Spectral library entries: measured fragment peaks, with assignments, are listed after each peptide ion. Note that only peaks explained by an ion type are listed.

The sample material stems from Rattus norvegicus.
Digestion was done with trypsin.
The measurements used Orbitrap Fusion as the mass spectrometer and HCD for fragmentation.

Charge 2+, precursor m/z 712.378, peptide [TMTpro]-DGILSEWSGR
158.092/12 y1-NH3
159.092/25 W immonium
175.119/26 y1
215.114/6 y2-NH3
217.082/3 internal SE
232.140/8 y2
302.146/11 y3-NH3
305.214/11 tag ion
312.155/4 internal LSE-H2O
316.128/3 internal EW
319.172/9 y3
330.166/3 internal LSE
420.241/28 b1
477.263/12 b2
488.225/8 y4-NH3
505.252/40 y4
562.352/11 a3
590.347/25 b3
634.294/4 y5
703.372/10 parent-H2O^2
703.431/16 b4
721.326/11 y6
772.454/4 b5-H2O
790.463/9 b5
834.410/10 y7
891.510/5 a6
901.495/6 b6-H2O
919.505/23 b6
986.506/5 y9-H2O
1004.515/100 y9
Estimated confidence: near certain

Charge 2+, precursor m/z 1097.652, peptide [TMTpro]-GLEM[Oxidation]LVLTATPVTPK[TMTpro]
169.133/3 internal PV-CO
197.128/4 internal PV
280.165/3 internal TPV-H2O
298.176/5 internal TPV
305.214/13 tag ion
362.236/11 b1
447.325/5 a2
451.320/22 y1
475.320/11 b2
548.372/100 y2
576.367/3 a3
604.362/19 b3
631.409/3 y3-H2O
649.420/26 y3
687.399/12 b4-CH4SO
751.397/13 b4
800.483/17 b5-CH4SO
836.486/3 a5
845.541/24 y5
864.481/16 b5
899.551/20 b6-CH4SO
935.557/2 a6
946.588/6 y6
963.550/14 b6
1012.636/9 b7-CH4SO
1013.639/9 b7-CH4SO iso1
1017.626/3 y7
1018.628/3 y7 iso1
1076.635/7 b7
1077.637/7 b7 iso1
1113.683/3 b8-CH4SO
1118.673/2 y8
1119.677/3 y8 iso1
1159.670/2 b8-H2O
1285.769/3 b10-CH4SO
1286.772/4 b10-CH4SO iso1
1349.765/3 b10
Estimated confidence: near certain

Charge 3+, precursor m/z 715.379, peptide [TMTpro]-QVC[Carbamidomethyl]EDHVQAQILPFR
120.081/10 F immonium
175.119/33 y1
200.103/9 internal QA
209.140/10 internal HV-CO
217.134/10 internal PF-CO
225.098/17 internal DH-CO
228.134/6 internal VQ
237.135/7 internal HV
245.128/8 internal PF
253.093/9 internal DH
305.161/7 y2-NH3
305.214/13 tag ion
313.187/8 internal AQI
328.161/10 internal QAQ
402.214/34 y3-NH3
405.108/9 internal C[Carbamidomethyl]ED
419.240/51 y3
433.273/38 b1
441.246/7 internal QAQI
515.298/7 y4-NH3
528.249/11 b6-H2O^2
532.323/16 y4
532.341/35 b2
537.254/96 b6^2
586.788/17 b7^2
604.849/6 y10^2
645.408/19 y5
650.817/25 b8^2
686.336/17 b9^2
692.372/14 b3
750.365/14 b10^2
773.466/27 y6
821.414/17 b4
844.503/53 y7
936.441/100 b5
955.536/14 y8-NH3
972.561/95 y8
1071.630/40 y9
1073.500/7 b6
1208.688/14 y10
Estimated confidence: near certain

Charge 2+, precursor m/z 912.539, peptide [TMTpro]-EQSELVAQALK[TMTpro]
200.103/4 internal AQ
305.214/34 tag ion
406.262/12 a1
434.257/54 b1
451.320/100 y1
562.315/26 b2
564.403/41 y2
635.440/40 y3
649.347/16 b3
746.472/8 y4-NH3
750.395/17 a4
760.378/6 b4-H2O
763.499/22 y4
778.389/70 b4
834.536/48 y5
863.479/10 a5
891.473/80 b5
903.534/6 parent-H2O^2
933.605/18 y6
962.547/7 a6
990.542/74 b6
1046.688/9 y7
1061.578/37 b7
1161.643/6 a8
1189.638/22 b8
1260.675/19 b9
1262.764/6 y9
1373.760/9 b10
Estimated confidence: near certain

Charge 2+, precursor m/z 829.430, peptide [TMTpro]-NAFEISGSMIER
120.081/16 F immonium
158.092/18 y1-NH3
175.119/100 y1
287.135/17 y2-NH3
304.161/12 y2
305.214/42 tag ion
391.262/10 a1
400.219/12 y3-NH3
417.245/9 y3
419.257/51 b1
462.299/13 a2
490.294/38 b2
609.369/8 a3
637.362/22 b3
692.339/10 y6
766.405/53 b4
779.371/23 y7
820.423/12 parent-H2O^2
879.487/19 b5
892.455/45 y8
1021.499/21 y9
1092.560/8 b8-H2O
1110.571/13 b8
1168.564/21 y10
1239.601/26 y11
Estimated confidence: near certain

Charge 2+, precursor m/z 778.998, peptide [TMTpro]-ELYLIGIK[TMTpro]
136.076/29 Y immonium
305.215/65 tag ion
406.262/23 a1
434.257/64 b1
451.320/100 y1
519.346/15 a2
547.341/45 b2
564.404/23 y2
621.425/69 y3
682.409/14 a3
710.404/73 b3
734.509/22 y4
823.488/61 b4
847.594/12 y5
936.574/25 b5
993.594/26 b6
1010.656/9 y6
Estimated confidence: near certain